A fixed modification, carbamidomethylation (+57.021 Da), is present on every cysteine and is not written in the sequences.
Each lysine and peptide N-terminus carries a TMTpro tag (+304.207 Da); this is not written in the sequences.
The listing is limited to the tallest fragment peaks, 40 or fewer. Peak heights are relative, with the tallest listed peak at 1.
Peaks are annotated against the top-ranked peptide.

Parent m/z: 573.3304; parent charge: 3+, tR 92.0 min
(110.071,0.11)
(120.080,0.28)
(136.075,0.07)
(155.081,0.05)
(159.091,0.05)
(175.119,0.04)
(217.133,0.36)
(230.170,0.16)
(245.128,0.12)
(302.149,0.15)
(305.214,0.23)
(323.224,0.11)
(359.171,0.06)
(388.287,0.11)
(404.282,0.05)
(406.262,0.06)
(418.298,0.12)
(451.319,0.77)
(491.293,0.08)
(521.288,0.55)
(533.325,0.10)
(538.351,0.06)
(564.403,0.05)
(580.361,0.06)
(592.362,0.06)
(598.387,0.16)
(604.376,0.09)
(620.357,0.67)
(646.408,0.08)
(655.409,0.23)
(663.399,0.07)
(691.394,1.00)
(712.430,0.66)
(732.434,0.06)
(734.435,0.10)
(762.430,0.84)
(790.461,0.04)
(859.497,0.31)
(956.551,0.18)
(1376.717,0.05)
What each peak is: immonium F = 120.080, int(PF-CO) = 217.133, int(PF) = 245.128, int(PFG) = 302.149, intact tag = 305.214, int(PFGG) = 359.171, b1 = 406.262, y1 = 451.319, b2 = 521.288, a3 = 592.362, y2 = 598.387, b3 = 620.357, y3 = 655.409, a4 = 663.399, b4 = 691.394, y4 = 712.430, a5 = 734.435, b5 = 762.430, y6 = 956.551
Shortlist:
- TDVAAPFGGFK	0.99
Calculated monoisotopic mass: 1716.9696 Da
Precursor mass error: -0.1 ppm
Explained intensity: 78%
Protein's organism: Mus musculus

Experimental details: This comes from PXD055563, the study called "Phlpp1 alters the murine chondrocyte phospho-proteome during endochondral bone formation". The analysed material came from Mus musculus. Recorded for this sample: material: chondrocytes; extract: total protein (unenriched); fraction: 12. Enzymatic digestion was performed using trypsin. Note that the instrument was Orbitrap Fusion Lumos.